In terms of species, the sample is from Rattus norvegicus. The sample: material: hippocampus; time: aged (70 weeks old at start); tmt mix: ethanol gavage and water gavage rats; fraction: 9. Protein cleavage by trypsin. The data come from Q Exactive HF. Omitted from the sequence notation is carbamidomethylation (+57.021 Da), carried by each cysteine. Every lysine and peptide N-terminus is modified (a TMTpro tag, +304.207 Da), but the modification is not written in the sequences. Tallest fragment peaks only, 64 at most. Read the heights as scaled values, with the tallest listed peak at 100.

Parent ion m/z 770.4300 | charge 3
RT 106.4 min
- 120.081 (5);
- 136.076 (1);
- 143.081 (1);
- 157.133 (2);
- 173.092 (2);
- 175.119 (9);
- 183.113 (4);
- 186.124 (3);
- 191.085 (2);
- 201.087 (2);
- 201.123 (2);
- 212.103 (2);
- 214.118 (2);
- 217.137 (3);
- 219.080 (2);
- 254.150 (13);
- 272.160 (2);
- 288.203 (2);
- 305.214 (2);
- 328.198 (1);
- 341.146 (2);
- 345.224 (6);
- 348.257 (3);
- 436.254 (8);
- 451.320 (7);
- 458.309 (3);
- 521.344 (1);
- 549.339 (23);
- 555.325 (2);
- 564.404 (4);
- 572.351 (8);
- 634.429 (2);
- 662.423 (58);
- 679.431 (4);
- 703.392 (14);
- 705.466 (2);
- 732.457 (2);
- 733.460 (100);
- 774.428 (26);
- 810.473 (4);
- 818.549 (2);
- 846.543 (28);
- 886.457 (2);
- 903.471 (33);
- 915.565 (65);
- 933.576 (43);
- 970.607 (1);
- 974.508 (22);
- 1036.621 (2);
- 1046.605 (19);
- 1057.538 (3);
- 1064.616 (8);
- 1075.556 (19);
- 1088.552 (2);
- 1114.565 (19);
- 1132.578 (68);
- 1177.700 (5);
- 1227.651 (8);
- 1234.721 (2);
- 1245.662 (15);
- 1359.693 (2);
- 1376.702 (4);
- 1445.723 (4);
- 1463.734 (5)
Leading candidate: MLLAISMIGTAEAMNLGIR
Est. probability: 0.99
Modifications: only the fixed ones
Precursor mass error: +1.7 ppm
Explained intensity: 93%
Species: Rattus norvegicus
Precursor neutral mass: 2308.268 Da
Cleavage: one end was not made by the enzyme
Residues the ladder does not order: none
Ion assignments: internal-TA (173.09); y1 (175.12); internal-IS-H2O (183.11); internal-SM-CO (191.09); internal-AE (201.09); internal-IS (201.12); internal-SM (219.08); internal-AIS-H2O (254.15); internal-AIS (272.16); y2 (288.20); intact tag (305.21); y3-NH3 (328.20); y3 (345.22); b1 (436.25); y4 (458.31); a2 (521.34); b2 (549.34); y5-NH3 (555.33); y5 (572.35); a3 (634.43); b3 (662.42); y6 (703.39); a4 (705.47); b4 (733.46); y7 (774.43); a5 (818.55); b5 (846.54); y8 (903.47); b6-H2O (915.57); b6 (933.58); y9 (974.51); a7 (1036.62); b7-H2O (1046.61); y10-H2O (1057.54); b7 (1064.62); y10 (1075.56); y11-H2O (1114.57); y11 (1132.58); b8 (1177.70); y12-H2O (1227.65); b9 (1234.72); y12 (1245.66); y13 (1376.70); y14-H2O (1445.72); y14 (1463.73)